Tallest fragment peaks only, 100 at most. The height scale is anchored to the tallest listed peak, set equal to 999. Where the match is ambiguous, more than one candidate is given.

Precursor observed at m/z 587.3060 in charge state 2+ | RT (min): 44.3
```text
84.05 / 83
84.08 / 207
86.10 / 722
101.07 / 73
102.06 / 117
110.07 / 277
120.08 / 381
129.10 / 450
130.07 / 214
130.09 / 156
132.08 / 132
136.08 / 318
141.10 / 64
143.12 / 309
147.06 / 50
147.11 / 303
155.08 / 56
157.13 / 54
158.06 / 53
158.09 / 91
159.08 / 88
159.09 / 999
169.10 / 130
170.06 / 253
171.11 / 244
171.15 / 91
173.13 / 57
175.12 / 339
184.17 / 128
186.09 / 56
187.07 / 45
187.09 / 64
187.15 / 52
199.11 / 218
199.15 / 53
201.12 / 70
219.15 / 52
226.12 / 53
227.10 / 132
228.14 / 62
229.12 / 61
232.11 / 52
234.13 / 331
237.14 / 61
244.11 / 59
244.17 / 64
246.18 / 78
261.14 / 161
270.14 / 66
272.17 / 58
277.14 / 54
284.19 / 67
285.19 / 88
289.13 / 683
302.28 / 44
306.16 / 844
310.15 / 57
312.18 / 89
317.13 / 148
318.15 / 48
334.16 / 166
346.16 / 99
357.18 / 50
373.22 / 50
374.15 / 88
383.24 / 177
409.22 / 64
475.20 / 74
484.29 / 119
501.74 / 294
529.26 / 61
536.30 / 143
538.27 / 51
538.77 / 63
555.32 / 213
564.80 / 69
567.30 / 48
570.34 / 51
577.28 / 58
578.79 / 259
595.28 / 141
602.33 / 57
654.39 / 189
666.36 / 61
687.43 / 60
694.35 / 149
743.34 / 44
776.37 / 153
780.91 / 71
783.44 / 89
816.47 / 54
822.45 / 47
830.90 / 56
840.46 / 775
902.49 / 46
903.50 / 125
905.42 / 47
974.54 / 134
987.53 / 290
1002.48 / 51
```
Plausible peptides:
1) WFGEVATHVK [near certain]
Chemical formula: C56H80N14O14
Calculated mass: 1172.5978 Da
Bond coverage: 9 of 9
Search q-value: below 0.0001
Protein: Sorting nexin 1 (SNX1, D8LM83)
Precursor neutral mass: 1172.597 Da
Order not fixed by the main ion series: none
Fragment ions: imm E-H2O 84.05, imm K-NH3 84.08, imm E 102.06, imm H 110.07, imm F 120.08, y1-H2O 129.10, y1-NH3 130.09, y1 147.11, imm W 159.09, y2 246.18, a2 306.16, internal ATH 310.15, b2 334.16, y3 383.24, internal VATH 409.22, y4 484.29, y5 555.32, precursor-NH3++ 578.79, y6 654.39, y7 783.44, y8-H2O 822.45, y8 840.46, y9 987.53

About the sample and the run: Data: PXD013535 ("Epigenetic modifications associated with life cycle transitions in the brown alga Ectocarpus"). Organism of origin: Ectocarpus siliculosus. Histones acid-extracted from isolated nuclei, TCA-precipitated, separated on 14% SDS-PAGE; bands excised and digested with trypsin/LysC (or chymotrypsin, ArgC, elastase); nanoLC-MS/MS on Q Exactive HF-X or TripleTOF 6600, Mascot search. The sample: strain: Ec32; material: histones from isolated nuclei; extract: acid-extracted histones, SDS-PAGE gel band, protease digest. Digested with trypsin. Precursors were fragmented using HCD; instrument: Q Exactive HF-X.